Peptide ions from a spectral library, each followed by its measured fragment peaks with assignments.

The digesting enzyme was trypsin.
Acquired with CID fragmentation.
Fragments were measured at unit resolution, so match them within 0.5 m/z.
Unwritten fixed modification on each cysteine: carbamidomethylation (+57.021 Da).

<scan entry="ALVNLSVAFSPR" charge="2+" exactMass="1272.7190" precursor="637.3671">
<masses>272.1 300.1 344.1 359.1 371.1 429.2 442.2 493.2 494.2 506.2 511.3 534.1 545.4 555.3 577.2 578.2 580.5 613.2 619.3 620.3 625.7 627.0 628.1 629.0 629.8 630.8 648.6 741.3 742.3 763.2 764.2 768.5 772.2 778.0 832.4 864.4 904.3 915.4 975.4 976.4</masses>
<heights>0.64 0.48 0.24 0.88 0.36 0.24 0.40 0.35 0.32 0.43 0.40 0.25 0.31 0.32 0.48 0.26 0.25 0.26 0.45 0.77 0.24 0.28 0.70 1.00 0.28 0.27 0.33 0.46 0.25 0.72 0.29 0.27 0.26 0.25 0.29 0.28 0.62 0.37 0.88 0.69</heights>
<assignment>"y2" "" "" "y3" "" "" "" "b5-H2O" "" "y4" "b5" "" "y10++" "" "y5" "" "" "" "" "" "" "" "precursor-H2O++" "" "" "" "" "" "" "y7" "y7 isotope" "b8" "" "" "" "" "" "b9" "" ""</assignment>
</scan>
Est. probability: 99%